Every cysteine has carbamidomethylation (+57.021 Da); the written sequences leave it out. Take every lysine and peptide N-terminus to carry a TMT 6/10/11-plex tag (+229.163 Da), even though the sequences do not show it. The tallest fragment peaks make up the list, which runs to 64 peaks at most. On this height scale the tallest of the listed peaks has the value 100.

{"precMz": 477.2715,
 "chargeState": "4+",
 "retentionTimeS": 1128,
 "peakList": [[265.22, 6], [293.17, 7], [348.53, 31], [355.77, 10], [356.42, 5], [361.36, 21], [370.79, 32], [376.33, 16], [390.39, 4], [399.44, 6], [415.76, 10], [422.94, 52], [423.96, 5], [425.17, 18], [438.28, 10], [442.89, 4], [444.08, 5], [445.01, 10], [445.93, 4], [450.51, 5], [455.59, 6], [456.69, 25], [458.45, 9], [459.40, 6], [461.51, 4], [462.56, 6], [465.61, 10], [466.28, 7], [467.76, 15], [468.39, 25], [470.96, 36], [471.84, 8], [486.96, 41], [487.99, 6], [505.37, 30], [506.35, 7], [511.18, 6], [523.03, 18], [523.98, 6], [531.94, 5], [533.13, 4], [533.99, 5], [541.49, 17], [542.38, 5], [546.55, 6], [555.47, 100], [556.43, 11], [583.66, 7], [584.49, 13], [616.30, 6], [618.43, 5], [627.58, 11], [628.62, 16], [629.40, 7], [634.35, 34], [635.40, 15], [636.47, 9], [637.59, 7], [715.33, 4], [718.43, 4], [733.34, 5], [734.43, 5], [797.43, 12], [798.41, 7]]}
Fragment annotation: b5^2+ 555.47; b3^2+ 422.94; b4^2+ 486.96; y3 634.35; b5^3+ 370.79; y2 505.37; b6^3+ 425.17; y1 376.33; y5^2+ 467.76; y3 iso1 635.40; y4 797.43; y2 iso1 506.35; y4 iso1 798.41; y4^2+ 399.44; y6^2+ 531.94
Match: QKEQHYEEK (confident, 99%)
PTMs: only the fixed ones
Matched intensity: 46%
Backbone bonds with an ion: 6 of 8
From protein: Citron Rho-interacting kinase (CIT, O14578)
Precursor neutral mass: 1905.057 Da
Order not fixed by the main ion series: Q1-E3

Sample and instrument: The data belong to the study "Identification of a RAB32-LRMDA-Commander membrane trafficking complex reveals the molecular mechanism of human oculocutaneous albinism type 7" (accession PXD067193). Derived from Homo sapiens. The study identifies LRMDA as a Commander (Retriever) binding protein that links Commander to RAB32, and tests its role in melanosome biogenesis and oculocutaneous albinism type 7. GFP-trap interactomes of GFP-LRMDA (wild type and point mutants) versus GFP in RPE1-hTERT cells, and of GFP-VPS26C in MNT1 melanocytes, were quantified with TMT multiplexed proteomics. The sample: material: GFP-trap pulldown from cultured cells; treatment: GFP-trap pull-down; method: TMT 10plex, high-pH fractionated, SPS-MS3, Proteome Discoverer result file. The protease used was trypsin. How were the ions fragmented? By CID. Fragment m/z values are accurate only to about 0.5.